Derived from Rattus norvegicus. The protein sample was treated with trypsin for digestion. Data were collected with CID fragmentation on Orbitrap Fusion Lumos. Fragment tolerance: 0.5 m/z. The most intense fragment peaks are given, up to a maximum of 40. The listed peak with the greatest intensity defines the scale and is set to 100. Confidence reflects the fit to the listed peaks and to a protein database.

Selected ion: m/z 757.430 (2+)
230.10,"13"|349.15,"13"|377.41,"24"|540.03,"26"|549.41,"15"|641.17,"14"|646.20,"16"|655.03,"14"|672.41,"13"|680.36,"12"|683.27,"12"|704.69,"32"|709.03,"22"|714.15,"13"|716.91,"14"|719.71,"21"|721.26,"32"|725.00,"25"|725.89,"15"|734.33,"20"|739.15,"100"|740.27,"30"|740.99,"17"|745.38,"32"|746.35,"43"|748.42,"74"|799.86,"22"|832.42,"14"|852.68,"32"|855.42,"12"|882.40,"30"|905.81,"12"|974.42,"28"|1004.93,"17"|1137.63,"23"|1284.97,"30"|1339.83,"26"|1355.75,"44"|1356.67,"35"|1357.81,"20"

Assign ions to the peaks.
748.42 [prec-H2O++], 882.40 [b5], 974.42 [y9], 1339.83 [b10], 540.03 [b2], 377.41 [b1], 1137.63 [y10], 641.17 [b3], 349.15 [a1], 855.42 [y8-H2O]

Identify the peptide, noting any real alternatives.
[TMT6plex]-FYTIQISSLGR
Posterior probability: 95%

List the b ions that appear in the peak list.
b1, b2, b3, b5 and b10.

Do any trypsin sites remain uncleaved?
None.

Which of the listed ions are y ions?
y9 and y10.